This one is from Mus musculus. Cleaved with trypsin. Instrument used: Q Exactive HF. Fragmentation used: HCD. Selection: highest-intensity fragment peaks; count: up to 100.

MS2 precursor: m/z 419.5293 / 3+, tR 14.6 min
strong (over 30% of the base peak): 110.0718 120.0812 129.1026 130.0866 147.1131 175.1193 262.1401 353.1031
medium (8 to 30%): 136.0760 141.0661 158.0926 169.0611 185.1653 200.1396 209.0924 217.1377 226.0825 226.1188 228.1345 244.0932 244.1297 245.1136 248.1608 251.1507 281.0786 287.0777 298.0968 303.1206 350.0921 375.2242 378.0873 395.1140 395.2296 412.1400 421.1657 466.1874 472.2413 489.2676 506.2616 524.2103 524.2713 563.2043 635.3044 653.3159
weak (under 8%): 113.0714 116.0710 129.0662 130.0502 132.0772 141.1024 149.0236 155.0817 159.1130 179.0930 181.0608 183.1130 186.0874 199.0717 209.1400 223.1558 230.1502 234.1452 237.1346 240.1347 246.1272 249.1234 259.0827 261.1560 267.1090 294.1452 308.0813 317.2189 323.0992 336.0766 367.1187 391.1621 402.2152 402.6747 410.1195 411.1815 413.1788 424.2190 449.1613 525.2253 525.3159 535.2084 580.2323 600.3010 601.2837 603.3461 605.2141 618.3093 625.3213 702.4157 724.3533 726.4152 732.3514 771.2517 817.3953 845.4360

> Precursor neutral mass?
The expression (m/z − 1.00728) × 3 evaluates to 1255.566 Da.

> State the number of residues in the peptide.
10 residues long.

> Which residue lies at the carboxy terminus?
K, that is, lysine.

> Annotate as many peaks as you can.
y1 147.1131, y2 262.1401, y3 375.2242, y4 489.2676, y5 618.3093, y6 732.3514, y7 845.4360, b3 412.1400, b4 525.2253, y1-H2O 129.1026, y1-NH3 130.0866, y2-H2O 244.1297, y2-NH3 245.1136, y4-NH3 472.2413, y5-H2O 600.3010, y5-NH3 601.2837, b3-NH3 395.1140, int C[Carbamidomethyl]HL 411.1815, Imm-H 110.0718

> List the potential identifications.
NC[Carbamidomethyl]HLNENIDK
Posterior probability: 0.99
Looks chimeric with: NAEEFTK/2 at m/z 419.70, with b2 186.0874, y2 248.1608, y3 395.2296, y4 524.2713, y5 653.3159, y6 724.3533